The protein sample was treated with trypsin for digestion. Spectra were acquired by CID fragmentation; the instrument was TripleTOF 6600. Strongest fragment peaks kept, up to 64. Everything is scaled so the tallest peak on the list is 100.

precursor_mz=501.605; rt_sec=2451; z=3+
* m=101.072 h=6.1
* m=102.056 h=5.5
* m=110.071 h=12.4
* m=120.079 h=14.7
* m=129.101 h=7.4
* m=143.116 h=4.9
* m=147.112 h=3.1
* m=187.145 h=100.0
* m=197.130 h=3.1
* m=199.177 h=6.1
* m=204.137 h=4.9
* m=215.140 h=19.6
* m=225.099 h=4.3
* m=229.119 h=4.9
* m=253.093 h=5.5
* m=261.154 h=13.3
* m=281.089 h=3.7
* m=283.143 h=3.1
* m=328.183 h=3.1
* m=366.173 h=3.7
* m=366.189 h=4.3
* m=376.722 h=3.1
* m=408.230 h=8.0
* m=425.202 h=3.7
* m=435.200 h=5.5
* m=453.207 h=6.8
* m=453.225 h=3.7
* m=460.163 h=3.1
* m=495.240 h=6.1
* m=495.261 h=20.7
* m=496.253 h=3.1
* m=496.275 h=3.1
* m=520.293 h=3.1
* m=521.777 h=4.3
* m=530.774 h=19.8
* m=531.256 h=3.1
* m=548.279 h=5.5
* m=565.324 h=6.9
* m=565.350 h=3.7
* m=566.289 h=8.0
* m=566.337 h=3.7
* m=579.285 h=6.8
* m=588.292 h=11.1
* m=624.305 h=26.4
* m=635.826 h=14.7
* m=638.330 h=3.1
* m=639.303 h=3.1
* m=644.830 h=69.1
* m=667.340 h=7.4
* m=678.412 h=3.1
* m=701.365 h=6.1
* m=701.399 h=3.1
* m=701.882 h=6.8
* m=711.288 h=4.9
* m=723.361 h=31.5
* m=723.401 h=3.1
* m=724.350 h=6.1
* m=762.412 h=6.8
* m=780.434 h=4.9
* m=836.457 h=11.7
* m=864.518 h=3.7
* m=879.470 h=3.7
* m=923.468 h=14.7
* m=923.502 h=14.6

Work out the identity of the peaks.
102.056 = Imm-E, 110.071 = Imm-H, 120.079 = Imm-F, 129.101 = y1-H2O, 147.112 = y1, 187.145 = a2, 197.130 = b2-H2O, 204.137 = y2, 215.140 = b2, 225.099 = internal HS, 229.119 = internal ID, 253.093 = internal DH, 261.154 = y3, 408.230 = y4, 453.207 = internal IDHS, 495.261 = y5, 521.777 = y10-H2O(2+), 530.774 = y10(2+), 548.279 = b10(2+), 579.285 = y11-H2O(2+), 588.292 = y11(2+), 624.305 = y6, 635.826 = y12-H2O(2+), 644.830 = y12(2+), 667.340 = b6, 701.365 = y13(2+), 723.361 = y7, 762.412 = b7-H2O, 780.434 = b7, 836.457 = y8, 923.468 = y9

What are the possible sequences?
TLIDHSIVESFGGK (confidence 99%)

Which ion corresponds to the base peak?
The ion at m/z 187.145 is a2, corresponding to the first 2 residues (TL), charge 1+, minus CO.

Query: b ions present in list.
b2, b6, b7 and b10.

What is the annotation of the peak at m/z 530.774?
m/z 530.774 is due to y10(2+), that is, the last 10 residues (HSIVESFGGK), charge 2+.

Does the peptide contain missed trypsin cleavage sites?
Count: 0.